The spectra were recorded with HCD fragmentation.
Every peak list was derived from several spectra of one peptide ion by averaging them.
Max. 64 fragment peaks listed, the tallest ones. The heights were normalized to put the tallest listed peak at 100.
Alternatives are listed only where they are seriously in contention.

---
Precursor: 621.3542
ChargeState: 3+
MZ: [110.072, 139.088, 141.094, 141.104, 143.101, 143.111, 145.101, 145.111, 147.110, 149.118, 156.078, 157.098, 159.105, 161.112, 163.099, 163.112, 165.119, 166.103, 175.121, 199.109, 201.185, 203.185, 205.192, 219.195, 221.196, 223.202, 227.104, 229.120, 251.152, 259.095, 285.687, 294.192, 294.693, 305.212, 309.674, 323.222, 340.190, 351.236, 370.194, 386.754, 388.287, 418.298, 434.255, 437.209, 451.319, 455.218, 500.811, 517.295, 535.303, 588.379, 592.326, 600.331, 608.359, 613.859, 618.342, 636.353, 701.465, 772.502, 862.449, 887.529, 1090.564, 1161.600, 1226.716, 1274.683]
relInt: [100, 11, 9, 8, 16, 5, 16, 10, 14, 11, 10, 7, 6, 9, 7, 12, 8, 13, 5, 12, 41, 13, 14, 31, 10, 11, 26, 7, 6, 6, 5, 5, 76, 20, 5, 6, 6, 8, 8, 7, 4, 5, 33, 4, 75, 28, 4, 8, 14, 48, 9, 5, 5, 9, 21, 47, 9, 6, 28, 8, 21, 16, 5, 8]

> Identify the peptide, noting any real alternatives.
(+304.21)-ETTPELDALHK(+304.21) - 99%

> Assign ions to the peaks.
110.072 imm H | 199.109 int. TP | 227.104 int. PE | 229.120 int. LD | 251.152 int. LH | 294.693 y2 2+ | 305.212 cleaved tag | 340.190 int. PEL | 351.236 y3 2+ | 386.754 y4 2+ | 434.255 b1 | 437.209 int. DALH | 451.319 y1 | 455.218 int. PELD | 500.811 y6 2+ | 517.295 b2-H2O | 535.303 b2 | 588.379 y2 | 608.359 a3 | 613.859 y8 2+ | 618.342 b3-H2O | 636.353 b3 | 701.465 y3 | 772.502 y4 | 862.449 b5 | 887.529 y5 | 1090.564 b7 | 1161.600 b8 | 1226.716 y8 | 1274.683 b9